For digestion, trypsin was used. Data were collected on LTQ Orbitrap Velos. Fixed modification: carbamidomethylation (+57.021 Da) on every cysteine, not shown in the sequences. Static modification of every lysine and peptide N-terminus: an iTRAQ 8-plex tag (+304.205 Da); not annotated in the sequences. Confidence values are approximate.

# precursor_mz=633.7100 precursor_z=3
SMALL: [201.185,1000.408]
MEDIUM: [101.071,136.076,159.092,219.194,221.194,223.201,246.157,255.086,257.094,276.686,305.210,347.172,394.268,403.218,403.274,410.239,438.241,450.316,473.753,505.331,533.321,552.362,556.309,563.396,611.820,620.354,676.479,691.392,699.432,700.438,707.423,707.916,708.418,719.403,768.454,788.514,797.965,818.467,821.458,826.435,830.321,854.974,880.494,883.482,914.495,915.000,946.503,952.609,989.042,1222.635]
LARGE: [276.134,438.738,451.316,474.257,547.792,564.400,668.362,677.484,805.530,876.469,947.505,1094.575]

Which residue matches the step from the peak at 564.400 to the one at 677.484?
Difference 113.084, in line with leucine or isoleucine (L/I) (residue mass 113.084).

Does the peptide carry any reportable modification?
Negative.

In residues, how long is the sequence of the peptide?
Its length is 13 residues.

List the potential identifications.
TVDAGGAAFQLLK
Confidence: very strong
Competing matches: n/a

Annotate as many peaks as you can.
947.505 = b8, 451.316 = y1, 564.400 = y2, 677.484 = y3, 876.469 = b7, 1094.575 = b9, 276.134 = internal-FQ, 1222.635 = b10, 305.210 = tag ion, 952.609 = y5, 101.071 = imm. Q, 788.514 = y4-NH3, 347.172 = internal-AFQ, 403.274 = y4(2+), 691.392 = b4, 620.354 = b3, 505.331 = b2

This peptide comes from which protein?
RNA helicase (PHATRDRAFT_27821, B7G0R3), residues 708 to 720.

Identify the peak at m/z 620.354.
Assignment for m/z 620.354: b3, i.e. the first 3 residues (TVD), charge 1+.

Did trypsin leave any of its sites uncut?
No, none.

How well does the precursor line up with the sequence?
By calculation the m/z is 633.7102, which means an error of -0.3 ppm.